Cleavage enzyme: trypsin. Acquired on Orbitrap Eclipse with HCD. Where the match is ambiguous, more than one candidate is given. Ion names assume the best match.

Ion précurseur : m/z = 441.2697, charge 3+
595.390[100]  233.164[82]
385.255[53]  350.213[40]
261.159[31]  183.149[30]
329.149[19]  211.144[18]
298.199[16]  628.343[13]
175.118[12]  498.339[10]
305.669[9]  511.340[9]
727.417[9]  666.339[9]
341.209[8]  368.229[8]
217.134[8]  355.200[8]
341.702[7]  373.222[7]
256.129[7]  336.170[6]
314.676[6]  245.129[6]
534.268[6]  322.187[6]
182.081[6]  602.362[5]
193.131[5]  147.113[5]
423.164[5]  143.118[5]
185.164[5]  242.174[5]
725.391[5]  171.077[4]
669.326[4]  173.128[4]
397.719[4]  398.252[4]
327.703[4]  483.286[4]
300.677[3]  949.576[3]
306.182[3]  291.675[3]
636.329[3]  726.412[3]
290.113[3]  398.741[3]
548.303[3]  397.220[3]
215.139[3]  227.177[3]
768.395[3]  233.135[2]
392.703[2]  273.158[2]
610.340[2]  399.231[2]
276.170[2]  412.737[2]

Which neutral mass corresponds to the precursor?
1320.787 Da, the result of (m/z minus 1.00728) times 3.

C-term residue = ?
R = arginine.

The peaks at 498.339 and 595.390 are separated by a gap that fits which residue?
They sit 97.051 apart, and that matches proline (P) (residue mass 97.053).

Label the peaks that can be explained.
y1 +R = 175.118 | y3 +PI = 385.255 | y3(2+) = 193.131 | y4 +L = 498.339 | y5 +P = 595.390 | y5(2+) = 298.199 | y9 = 949.576 | b2 +PF = 245.129 | b3 +K = 373.222 | b6 +PSA = 628.343 | b6(2+) = 314.676 | b7 +V = 727.417 | b8(2+) +P = 412.737 | y3-17 = 368.229 | b6-18 = 610.340 | b6-18(2+) = 305.669 | b7-18(2+) = 355.200 | a2 = 217.134 | internal-PL-28 = 183.149 | internal-PL = 211.144 | internal-PSA = 256.129 | internal-FK = 276.170

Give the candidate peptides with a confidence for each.
PFKPSAVPLPIR
P(correct): 99%